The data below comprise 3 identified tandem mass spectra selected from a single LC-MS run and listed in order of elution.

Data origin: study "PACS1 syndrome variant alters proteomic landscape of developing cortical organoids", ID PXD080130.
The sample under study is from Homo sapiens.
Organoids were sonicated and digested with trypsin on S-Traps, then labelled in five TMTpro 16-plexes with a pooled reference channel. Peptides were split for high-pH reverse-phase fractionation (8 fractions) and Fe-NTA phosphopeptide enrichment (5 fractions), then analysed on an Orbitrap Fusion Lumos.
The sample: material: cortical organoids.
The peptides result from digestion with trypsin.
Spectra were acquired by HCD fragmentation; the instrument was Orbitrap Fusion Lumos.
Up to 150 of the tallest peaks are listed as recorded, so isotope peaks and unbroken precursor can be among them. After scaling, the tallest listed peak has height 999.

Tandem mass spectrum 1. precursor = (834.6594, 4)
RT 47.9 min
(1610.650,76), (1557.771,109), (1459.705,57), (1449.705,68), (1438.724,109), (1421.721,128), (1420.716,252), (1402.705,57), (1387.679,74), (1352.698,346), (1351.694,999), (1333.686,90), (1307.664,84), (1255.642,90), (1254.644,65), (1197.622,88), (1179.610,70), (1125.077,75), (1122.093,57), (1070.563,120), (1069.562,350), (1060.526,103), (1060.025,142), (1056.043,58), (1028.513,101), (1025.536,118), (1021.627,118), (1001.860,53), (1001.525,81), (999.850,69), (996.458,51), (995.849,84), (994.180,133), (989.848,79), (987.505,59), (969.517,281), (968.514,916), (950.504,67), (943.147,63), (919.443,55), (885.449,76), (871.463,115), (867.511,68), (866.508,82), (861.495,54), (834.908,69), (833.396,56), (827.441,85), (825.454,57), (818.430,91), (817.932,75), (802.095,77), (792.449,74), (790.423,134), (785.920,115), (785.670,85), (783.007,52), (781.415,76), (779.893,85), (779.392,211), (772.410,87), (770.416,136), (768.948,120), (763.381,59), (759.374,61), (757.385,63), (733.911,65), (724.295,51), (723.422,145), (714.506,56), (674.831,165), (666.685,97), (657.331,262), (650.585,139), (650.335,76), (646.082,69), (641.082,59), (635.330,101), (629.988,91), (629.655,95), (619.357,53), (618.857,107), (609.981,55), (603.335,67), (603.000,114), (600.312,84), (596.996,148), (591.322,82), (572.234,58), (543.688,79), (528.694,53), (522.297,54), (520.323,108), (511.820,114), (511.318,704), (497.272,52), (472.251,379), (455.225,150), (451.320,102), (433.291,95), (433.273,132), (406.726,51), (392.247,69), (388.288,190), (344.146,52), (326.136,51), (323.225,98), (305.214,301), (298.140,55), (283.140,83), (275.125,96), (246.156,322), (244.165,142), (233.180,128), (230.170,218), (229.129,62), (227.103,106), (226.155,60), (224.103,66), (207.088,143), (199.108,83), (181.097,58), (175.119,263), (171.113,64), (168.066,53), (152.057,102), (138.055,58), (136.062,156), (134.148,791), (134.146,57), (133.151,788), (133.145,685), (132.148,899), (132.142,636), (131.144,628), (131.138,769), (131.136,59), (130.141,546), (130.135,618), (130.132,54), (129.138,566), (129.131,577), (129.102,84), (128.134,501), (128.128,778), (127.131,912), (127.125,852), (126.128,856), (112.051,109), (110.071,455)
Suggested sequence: (tmtpro)-QK(tmtpro)SS(ph)PVNNHHS(ph)PGQTPTLGQPEAR, probability 95%
Bonds covered: 15 of 23
Peak annotations: 175.119 [y1], 246.156 [y2], 472.251 [y4], 600.312 [y5], 657.331 [y6], 770.416 [y7], 871.463 [y8], 968.514 [y9], 1069.562 [y10], 1197.622 [y11], 1254.644 [y12], 1351.694 [y13], 433.273 [b1], 433.291 [b2^2], 772.410 [b8^2], 229.129 [y2-NH3], 455.225 [y4-NH3], 950.504 [y9-H2O], 1179.610 [y11-H2O], 1333.686 [y13-H2O], 1420.716 [y14-H3PO4], 1557.771 [y15-H3PO4], 779.392 [y15-H3PO4^2], 1060.025 [y20-H3PO4^2], 1021.627 [b4-H3PO4], 511.318 [b4-H3PO4^2], 723.422 [b8-H3PO4^2], 171.113 [LG internal], 181.097 [TP-H2O internal], 199.108 [TP internal], 227.103 [PE internal], 275.125 [HH internal], 283.140 [PGQ internal], 298.140 [PEA internal], 497.272 [PTLGQ internal], 110.071 [imm. H], 305.214 [cleaved tag], 126.128 [tag reporter], 127.125 [tag reporter], 127.131 [tag reporter], 128.128 [tag reporter], 128.134 [tag reporter], 129.131 [tag reporter], 129.138 [tag reporter], 130.132 [tag reporter], 130.135 [tag reporter], 130.141 [tag reporter], 131.136 [tag reporter], 131.138 [tag reporter], 131.144 [tag reporter], 132.142 [tag reporter], 132.148 [tag reporter], 133.145 [tag reporter], 133.151 [tag reporter], 134.146 [tag reporter], 134.148 [tag reporter], 511.820 [b4-H3PO4^2 13C], 779.893 [y15-H3PO4^2 13C], 969.517 [y9 13C], 1060.526 [y20-H3PO4^2 13C], 1070.563 [y10 13C], 1255.642 [y12 13C], 1352.698 [y13 13C], 1421.721 [y14-H3PO4 13C]

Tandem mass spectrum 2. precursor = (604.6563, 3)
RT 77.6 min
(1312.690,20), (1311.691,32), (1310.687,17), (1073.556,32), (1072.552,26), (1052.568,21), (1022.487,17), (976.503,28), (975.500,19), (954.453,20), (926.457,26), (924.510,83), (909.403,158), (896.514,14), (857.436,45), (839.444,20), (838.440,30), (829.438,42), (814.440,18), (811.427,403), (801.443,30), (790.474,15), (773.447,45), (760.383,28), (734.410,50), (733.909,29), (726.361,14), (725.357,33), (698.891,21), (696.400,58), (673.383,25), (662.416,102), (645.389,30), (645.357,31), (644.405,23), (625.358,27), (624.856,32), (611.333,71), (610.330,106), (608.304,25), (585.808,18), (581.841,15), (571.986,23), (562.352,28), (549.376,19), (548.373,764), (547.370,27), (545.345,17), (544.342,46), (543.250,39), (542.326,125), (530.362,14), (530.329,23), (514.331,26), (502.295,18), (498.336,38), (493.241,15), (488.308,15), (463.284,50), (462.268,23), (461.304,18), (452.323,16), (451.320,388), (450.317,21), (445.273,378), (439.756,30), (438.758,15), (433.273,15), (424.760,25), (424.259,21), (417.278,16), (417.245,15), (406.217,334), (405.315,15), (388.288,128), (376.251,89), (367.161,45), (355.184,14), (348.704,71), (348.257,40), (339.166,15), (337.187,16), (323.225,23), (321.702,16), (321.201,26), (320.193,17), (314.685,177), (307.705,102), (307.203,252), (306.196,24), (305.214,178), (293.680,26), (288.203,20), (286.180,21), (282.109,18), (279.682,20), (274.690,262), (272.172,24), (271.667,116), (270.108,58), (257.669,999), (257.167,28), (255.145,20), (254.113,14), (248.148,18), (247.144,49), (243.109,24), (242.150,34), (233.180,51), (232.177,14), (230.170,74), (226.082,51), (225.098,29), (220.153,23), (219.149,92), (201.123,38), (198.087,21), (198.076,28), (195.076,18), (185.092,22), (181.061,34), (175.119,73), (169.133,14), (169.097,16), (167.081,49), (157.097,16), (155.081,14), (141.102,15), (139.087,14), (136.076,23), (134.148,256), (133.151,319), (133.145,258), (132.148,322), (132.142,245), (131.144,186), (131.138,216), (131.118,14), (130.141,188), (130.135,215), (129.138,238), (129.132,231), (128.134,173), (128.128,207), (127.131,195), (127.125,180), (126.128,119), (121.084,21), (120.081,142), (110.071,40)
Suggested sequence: (tmtpro)-AS(ph)PPGDLQNPK(tmtpro), probability 99%
Bonds covered: 7 of 10; Taxon: Homo sapiens
Peak annotations: 451.320 [y1], 548.373 [y2], 274.690 [y2^2], 662.416 [y3], 790.474 [y4], 376.251 [b1], 543.250 [b2], 909.403 [b6], 1022.487 [b7], 530.362 [y2-H2O], 644.405 [y3-H2O], 645.389 [y3-NH3], 773.447 [y4-NH3], 445.273 [b2-H3PO4], 542.326 [b3-H3PO4], 696.400 [b5-H3PO4], 811.427 [b6-H3PO4], 924.510 [b7-H3PO4], 1052.568 [b8-H3PO4], 348.257 [a1], 270.108 [PGD internal], 367.161 [PPGD internal], 608.304 [PPGDLQ internal], 305.214 [cleaved tag], 126.128 [tag reporter], 127.125 [tag reporter], 127.131 [tag reporter], 128.128 [tag reporter], 128.134 [tag reporter], 129.132 [tag reporter], 129.138 [tag reporter], 130.135 [tag reporter], 130.141 [tag reporter], 131.138 [tag reporter], 131.144 [tag reporter], 132.142 [tag reporter], 132.148 [tag reporter], 133.145 [tag reporter], 133.151 [tag reporter], 134.148 [tag reporter], 452.323 [y1 13C], 549.376 [y2 13C]

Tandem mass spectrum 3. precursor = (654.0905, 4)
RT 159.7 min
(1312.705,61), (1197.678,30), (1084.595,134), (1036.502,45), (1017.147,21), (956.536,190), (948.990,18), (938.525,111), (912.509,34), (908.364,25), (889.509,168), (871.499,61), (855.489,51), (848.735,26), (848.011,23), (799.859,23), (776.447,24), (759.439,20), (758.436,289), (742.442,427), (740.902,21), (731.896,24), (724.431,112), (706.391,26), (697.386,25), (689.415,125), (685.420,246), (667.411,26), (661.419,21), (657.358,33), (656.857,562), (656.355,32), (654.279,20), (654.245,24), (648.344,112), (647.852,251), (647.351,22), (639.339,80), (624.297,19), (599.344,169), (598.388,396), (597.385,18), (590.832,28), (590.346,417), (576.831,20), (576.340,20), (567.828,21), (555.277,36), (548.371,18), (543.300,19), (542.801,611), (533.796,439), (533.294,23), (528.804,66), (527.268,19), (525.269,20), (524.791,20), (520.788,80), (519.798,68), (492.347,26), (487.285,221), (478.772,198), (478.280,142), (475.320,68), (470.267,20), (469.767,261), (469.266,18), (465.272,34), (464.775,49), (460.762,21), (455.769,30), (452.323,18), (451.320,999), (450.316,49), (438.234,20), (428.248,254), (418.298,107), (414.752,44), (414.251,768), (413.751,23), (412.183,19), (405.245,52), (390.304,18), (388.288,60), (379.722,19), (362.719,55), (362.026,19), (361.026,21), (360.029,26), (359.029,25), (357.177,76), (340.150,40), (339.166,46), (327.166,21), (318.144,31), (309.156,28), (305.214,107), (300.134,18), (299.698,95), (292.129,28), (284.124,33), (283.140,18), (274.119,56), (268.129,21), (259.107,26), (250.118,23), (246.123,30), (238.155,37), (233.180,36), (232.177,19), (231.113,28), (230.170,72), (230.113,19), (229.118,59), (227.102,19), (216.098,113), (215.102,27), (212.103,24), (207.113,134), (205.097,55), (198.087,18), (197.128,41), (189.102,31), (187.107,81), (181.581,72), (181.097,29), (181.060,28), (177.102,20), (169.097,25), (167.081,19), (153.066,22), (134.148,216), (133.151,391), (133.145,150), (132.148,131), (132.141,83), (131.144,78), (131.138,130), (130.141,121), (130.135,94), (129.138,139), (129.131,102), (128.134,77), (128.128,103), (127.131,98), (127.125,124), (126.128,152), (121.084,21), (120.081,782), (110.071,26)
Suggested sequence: (tmtpro)-LGDVS(ph)PTQIDVSQFGSFK(tmtpro), probability 98%
Bonds covered: 9 of 17; Taxon: Homo sapiens
Peak annotations: 451.320 [y1], 598.388 [y2], 299.698 [y2^2], 685.420 [y3], 742.442 [y4], 889.509 [y5], 418.298 [b1], 475.320 [b2], 590.346 [b3], 689.415 [b4], 667.411 [y3-H2O], 724.431 [y4-H2O], 362.719 [y4-H2O^2], 871.499 [y5-H2O], 758.436 [b5-H3PO4], 855.489 [b6-H3PO4], 956.536 [b7-H3PO4], 1036.502 [b7-H2O], 1084.595 [b8-H3PO4], 1197.678 [b9-H3PO4], 1312.705 [b10-H3PO4], 390.304 [a1], 661.419 [a4], 169.097 [VS-H2O internal], 177.102 [FG-CO internal], 187.107 [VS internal], 198.087 [SQ-H2O internal], 205.097 [FG internal], 212.103 [TQ-H2O internal], 215.102 [DV internal], 216.098 [SQ internal], 229.118 [ID internal], 230.113 [TQ internal], 274.119 [FGS-H2O internal], 292.129 [FGS internal], 309.156 [PTQ-H2O internal], 327.166 [PTQ internal], 357.177 [QID internal], 555.277 [PTQID internal], 120.081 [imm. F], 305.214 [cleaved tag], 126.128 [tag reporter], 127.125 [tag reporter], 127.131 [tag reporter], 128.128 [tag reporter], 128.134 [tag reporter], 129.131 [tag reporter], 129.138 [tag reporter], 130.135 [tag reporter], 130.141 [tag reporter], 131.138 [tag reporter], 131.144 [tag reporter], 132.141 [tag reporter], 132.148 [tag reporter], 133.145 [tag reporter], 133.151 [tag reporter], 134.148 [tag reporter], 121.084 [imm. F 13C], 452.323 [y1 13C], 759.439 [b5-H3PO4 13C]